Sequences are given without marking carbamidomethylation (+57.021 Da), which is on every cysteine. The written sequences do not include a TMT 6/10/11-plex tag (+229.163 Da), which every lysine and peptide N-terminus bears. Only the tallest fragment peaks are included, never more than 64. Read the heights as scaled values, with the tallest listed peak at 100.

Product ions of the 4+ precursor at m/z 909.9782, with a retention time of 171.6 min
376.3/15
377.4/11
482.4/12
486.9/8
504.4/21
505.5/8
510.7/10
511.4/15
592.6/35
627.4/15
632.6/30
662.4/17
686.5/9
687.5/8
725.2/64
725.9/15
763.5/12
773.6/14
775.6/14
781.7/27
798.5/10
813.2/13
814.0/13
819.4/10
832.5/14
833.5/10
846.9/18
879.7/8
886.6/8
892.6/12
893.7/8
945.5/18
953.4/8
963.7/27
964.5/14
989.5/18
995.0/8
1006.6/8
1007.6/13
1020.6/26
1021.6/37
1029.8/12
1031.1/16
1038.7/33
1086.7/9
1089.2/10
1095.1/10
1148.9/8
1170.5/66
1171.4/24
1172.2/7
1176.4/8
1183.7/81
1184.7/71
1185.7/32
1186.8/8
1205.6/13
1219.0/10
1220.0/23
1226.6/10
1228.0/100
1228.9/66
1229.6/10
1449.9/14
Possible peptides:
1. FDGILGMGYP[Oxidation]H[Oxidation]ISVNNVLPVFDNLMQQK: 35%
2. FDGILGMGYPH[Oxidation]ISVNNVLPVFDNLM[Oxidation]QQK: 20%
3. FDGILGMGYP[Oxidation]HISVNNVLPVFDNLM[Oxidation]QQK: 15%
Precursor neutral mass: 3635.884 Da
Interpreted peaks (best match): {"376.3": "y1+", "504.4": "y2+", "505.5": "y2+ isotope", "592.6": "b9++", "662.4": "b4+", "725.2": "y10++", "763.5": "y4+", "775.6": "b5+", "832.5": "b6+", "945.5": "b7-H2O+ or y14++", "963.7": "b7+", "964.5": "b7+ isotope", "995.0": "y15++", "1020.6": "b8+", "1029.8": "b17-H2O++ or y16-NH3++", "1183.7": "b9+", "1184.7": "b9+ isotope", "1228.0": "y19++", "1449.9": "b11+"}

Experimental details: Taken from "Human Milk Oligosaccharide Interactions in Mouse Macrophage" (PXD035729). The analysed material came from Mus musculus. Sample conditions: strain: RAW 264.7; material: macrophage cells; extract: streptavidin enrichment of probe-crosslinked proteins. The proteins had been digested by trypsin. These are CID spectra. Fragment tolerance: 0.5 m/z.